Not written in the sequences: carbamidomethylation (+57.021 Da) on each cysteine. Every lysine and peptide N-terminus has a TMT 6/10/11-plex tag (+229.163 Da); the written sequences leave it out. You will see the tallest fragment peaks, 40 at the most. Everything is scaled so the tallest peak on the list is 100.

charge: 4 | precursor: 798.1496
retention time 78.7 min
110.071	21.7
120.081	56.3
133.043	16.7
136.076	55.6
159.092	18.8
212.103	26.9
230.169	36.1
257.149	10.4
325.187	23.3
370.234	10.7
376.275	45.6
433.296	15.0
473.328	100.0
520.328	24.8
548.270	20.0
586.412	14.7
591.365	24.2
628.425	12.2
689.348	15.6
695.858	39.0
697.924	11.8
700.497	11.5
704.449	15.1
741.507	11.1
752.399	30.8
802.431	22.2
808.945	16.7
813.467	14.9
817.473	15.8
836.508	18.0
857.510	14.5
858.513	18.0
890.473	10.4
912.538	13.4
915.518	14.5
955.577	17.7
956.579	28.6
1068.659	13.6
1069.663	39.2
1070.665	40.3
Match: NQGACGSCWTFSTTGALESAVAIASGK
Confidence in the match: 60%
Runners-up: -
Neutral mass: 3188.569 Da
Identified fragments:
110.071	21.7 "none"
120.081	56.3 "imm(F)"
133.043	16.7 "imm(C(cam))"
136.076	55.6 "none"
159.092	18.8 "imm(W)"
212.103	26.9 "none"
230.169	36.1 "tag ion"
257.149	10.4 "none"
325.187	23.3 "none"
370.234	10.7 "none"
376.275	45.6 "y1"
433.296	15.0 "y2"
473.328	100.0 "none"
520.328	24.8 "y3"
548.270	20.0 "none"
586.412	14.7 "none"
591.365	24.2 "y4"
628.425	12.2 "none"
689.348	15.6 "none"
695.858	39.0 "none"
697.924	11.8 "none"
700.497	11.5 "none"
704.449	15.1 "y5"
741.507	11.1 "none"
752.399	30.8 "none"
802.431	22.2 "none"
808.945	16.7 "none"
813.467	14.9 "none"
817.473	15.8 "none"
836.508	18.0 "none"
857.510	14.5 "none"
858.513	18.0 "none"
890.473	10.4 "none"
912.538	13.4 "none"
915.518	14.5 "none"
955.577	17.7 "none"
956.579	28.6 "none"
1068.659	13.6 "none"
1069.663	39.2 "none"
1070.665	40.3 "none"

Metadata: Species: Mus musculus. Recorded for this sample: strain: C57BL/6N; sex: male and female mixed in TMT set. The digesting enzyme was trypsin. Fragment spectra were generated by HCD and measured on Orbitrap Exploris 240.